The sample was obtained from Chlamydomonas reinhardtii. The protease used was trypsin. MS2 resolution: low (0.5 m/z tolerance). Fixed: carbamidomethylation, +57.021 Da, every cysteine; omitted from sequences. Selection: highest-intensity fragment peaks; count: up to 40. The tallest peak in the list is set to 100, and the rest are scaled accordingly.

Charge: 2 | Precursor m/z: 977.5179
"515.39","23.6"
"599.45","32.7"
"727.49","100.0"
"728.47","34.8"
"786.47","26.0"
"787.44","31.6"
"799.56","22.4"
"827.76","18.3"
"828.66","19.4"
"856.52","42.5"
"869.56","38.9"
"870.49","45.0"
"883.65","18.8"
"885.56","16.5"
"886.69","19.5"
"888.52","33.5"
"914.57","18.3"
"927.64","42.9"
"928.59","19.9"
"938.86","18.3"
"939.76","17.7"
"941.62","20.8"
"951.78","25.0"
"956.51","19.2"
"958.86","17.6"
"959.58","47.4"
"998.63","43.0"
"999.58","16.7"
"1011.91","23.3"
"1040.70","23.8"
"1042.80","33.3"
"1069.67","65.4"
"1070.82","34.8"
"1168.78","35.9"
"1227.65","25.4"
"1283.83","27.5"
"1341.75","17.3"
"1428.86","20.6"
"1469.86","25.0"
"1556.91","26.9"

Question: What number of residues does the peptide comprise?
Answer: A total of 19 residues.

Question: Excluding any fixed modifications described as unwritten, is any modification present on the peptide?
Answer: None to report.

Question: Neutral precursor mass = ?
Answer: 1953.021 Da, found by subtracting 1.00728 from the m/z and multiplying the difference by 2.

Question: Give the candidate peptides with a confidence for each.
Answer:
1. GLQVSGEDVAAAEPDVLRK (0.99)

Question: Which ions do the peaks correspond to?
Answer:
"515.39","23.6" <y4>
"599.45","32.7" <none>
"727.49","100.0" <y6>
"728.47","34.8" <y6 13C>
"786.47","26.0" <b8>
"787.44","31.6" <none>
"799.56","22.4" <none>
"827.76","18.3" <none>
"828.66","19.4" <y16++>
"856.52","42.5" <y7>
"869.56","38.9" <none>
"870.49","45.0" <none>
"883.65","18.8" <y17-H2O++>
"885.56","16.5" <b9>
"886.69","19.5" <none>
"888.52","33.5" <none>
"914.57","18.3" <none>
"927.64","42.9" <y8>
"928.59","19.9" <y8 13C>
"938.86","18.3" <none>
"939.76","17.7" <none>
"941.62","20.8" <none>
"951.78","25.0" <none>
"956.51","19.2" <b10>
"958.86","17.6" <none>
"959.58","47.4" <none>
"998.63","43.0" <y9>
"999.58","16.7" <y9 13C>
"1011.91","23.3" <none>
"1040.70","23.8" <none>
"1042.80","33.3" <none>
"1069.67","65.4" <y10>
"1070.82","34.8" <y10 13C>
"1168.78","35.9" <y11>
"1227.65","25.4" <b13>
"1283.83","27.5" <y12>
"1341.75","17.3" <none>
"1428.86","20.6" <none>
"1469.86","25.0" <y14>
"1556.91","26.9" <y15>

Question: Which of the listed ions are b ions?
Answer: b8, b9, b10 and b13.

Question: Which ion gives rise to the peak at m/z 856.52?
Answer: For m/z 856.52, the assignment is y7: the last 7 residues (EPDVLRK), charge 1+.

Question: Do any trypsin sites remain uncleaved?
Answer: The missed-cleavage count is 1, with no cut after R18.

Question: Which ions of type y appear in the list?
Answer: y4, y6, y7, y8, y9, y10, y11, y12, y14, y15 and y16.